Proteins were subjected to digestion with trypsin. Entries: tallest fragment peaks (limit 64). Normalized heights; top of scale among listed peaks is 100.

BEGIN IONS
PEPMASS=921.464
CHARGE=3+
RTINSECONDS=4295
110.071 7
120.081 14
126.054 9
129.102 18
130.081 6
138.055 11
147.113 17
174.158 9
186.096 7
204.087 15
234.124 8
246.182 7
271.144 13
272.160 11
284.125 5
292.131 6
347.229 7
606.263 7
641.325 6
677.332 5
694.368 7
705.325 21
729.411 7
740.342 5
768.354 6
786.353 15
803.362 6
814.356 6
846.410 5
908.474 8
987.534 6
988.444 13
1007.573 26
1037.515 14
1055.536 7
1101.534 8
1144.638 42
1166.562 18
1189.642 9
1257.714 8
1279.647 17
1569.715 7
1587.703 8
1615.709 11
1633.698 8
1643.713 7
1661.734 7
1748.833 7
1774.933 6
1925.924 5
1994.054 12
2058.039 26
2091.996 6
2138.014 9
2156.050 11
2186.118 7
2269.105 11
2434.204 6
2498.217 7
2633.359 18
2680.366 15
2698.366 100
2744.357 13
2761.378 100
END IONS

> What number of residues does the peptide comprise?
Number of residues: 25.

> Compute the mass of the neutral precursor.
In daltons, 2761.370, from (m/z − 1.00728) × 3.

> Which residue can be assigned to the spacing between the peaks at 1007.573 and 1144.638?
It works out to 137.065, which fits histidine (H) (residue mass 137.059).

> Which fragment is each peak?
- 147.113: y1
- 246.182: y2
- 347.229: y3
- 1007.573: y9
- 1144.638: y10
- 1257.714: y11
- 1774.933: y15
- 2058.039: y18
- 606.263: b6
- 705.325: b7
- 988.444: b10
- 1101.534: b11
- 1925.924: b18
- 2269.105: b21
- 129.102: y1-H2O
- 1994.054: y18-CH4SO
- 641.325: b7-CH4SO
- 1748.833: b17-CH4SO
- 2091.996: b20-CH4SO
- 2138.014: b20-H2O
- 677.332: a7
- 284.125: int. PAD
- 110.071: imm H
- 120.081: imm F

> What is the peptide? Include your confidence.
1. KGSM(ox)ADVPADLM(ox)EQIHGLETLFTVK - 99%